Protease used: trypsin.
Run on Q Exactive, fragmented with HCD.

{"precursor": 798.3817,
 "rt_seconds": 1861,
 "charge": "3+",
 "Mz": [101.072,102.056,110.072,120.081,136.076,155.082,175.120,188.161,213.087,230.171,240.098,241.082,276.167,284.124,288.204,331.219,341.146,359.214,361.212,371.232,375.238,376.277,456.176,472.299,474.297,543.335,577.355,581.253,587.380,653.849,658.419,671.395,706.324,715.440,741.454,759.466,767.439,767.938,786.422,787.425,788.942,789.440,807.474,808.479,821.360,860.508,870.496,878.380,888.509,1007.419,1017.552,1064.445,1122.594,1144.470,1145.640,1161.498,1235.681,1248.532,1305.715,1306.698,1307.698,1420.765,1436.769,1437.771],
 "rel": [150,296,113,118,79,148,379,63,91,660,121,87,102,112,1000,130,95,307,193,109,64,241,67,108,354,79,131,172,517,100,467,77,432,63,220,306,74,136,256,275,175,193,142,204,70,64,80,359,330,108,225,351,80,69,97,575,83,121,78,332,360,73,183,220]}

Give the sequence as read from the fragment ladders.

Precursor record: m/z 798.3817 | charge 3+ | neutral mass 2392.123 Da.

y ions, from the C-terminus, starting at water plus a proton (19.018):
y1 175.120: +156.102 = R
y2 276.167: +101.047 = T
y3 375.238: +99.071 = V
y? 821.360: +446.122 = a gap that this step does not resolve
y? 878.380: +57.020 = G
y? 1007.419: +129.039 = E
y? 1064.445: +57.026 = G
y? 1161.498: +97.053 = P
y? 1248.532: +87.034 = S
From the final y ion to the full peptide (MH+): 1144.60 = a gap that this step does not resolve

The b series goes from the N-terminus, and its starting value is a proton (1.007):
b1 361.212: +360.205 = M with the terminal +229.16
b2 474.297: +113.085 = L/I
b3 587.380: +113.083 = L/I
b4 658.419: +71.039 = A
b5 759.466: +101.047 = T
b6 888.509: +129.043 = E
b7 1017.552: +129.043 = E

Joining the ladders at b 1017.552 and y 1248.532: 128.05 = Q

Sequence with mass gaps: [TMT6plex]-MLLATEEQSPGEG[446.122]VTR. Each L may be isoleucine.

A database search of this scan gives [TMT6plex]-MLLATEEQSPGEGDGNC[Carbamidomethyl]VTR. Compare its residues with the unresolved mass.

446.122: DGNC[Carbamidomethyl], 446.122 by calculation
Calculated mass 2392.120 Da; observed 2392.123 Da.

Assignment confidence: 0.99
Peak assignments:
immonium Q	101.072
immonium E	102.056
PG internal	155.082
y1	175.120
tag ion	230.171
y2	276.167
PGE internal	284.124
PGEG internal	341.146
b1	361.212
y3	375.238
PGEGD internal	456.176
b2	474.297
y11++	581.253
b3	587.380
b4	658.419
b5-H2O	741.454
b5	759.466
y7	821.360
b6-H2O	870.496
y8	878.380
b6	888.509
y9	1007.419
b7	1017.552
y10	1064.445
y11-NH3	1144.470
y11	1161.498
y12	1248.532